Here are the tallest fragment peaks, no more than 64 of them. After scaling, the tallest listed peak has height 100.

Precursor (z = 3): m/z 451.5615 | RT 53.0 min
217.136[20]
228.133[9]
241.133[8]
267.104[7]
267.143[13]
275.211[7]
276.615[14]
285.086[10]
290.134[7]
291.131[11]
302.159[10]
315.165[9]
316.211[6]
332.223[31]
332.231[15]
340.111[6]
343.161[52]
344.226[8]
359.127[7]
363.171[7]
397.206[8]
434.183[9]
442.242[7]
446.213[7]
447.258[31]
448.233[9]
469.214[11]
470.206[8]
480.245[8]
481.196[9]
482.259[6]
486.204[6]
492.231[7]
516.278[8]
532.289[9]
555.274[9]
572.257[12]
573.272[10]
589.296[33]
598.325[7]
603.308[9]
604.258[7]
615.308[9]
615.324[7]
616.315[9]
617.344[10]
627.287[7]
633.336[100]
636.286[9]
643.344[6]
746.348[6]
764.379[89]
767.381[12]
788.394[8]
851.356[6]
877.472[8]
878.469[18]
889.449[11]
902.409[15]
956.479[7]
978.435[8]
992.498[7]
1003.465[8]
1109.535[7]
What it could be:
1. FVNN(deam)LMWDGKK - medium, 65%
2. FVN(deam)NLMWDGKK - very low, 30%
The site of the modification is ambiguous.
Measured neutral mass: 1351.663 Da
Peak labels, assuming the first:
| m/z | ion |
|---|---|
| 275.211 | y2 |
| 332.231 | y3 |
| 343.161 | int NN(deam)L |
| 447.258 | y4 |
| 589.296 | b5 |
| 603.308 | y10^2+ |
| 615.324 | y5-18 |
| 616.315 | y5-17 |
| 633.336 | y5 |
| 764.379 | y6 |
| 877.472 | y7 |
| 992.498 | y8 |

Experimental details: The sample analysed here came from Flavobacterium johnsoniae. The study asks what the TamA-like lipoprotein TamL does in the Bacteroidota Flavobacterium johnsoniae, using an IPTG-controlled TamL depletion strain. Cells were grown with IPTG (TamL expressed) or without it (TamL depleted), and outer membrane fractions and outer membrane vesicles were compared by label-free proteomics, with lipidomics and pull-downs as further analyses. Sample details: medium: CYE medium. Enzyme: trypsin. Instrument used: timsTOF Pro.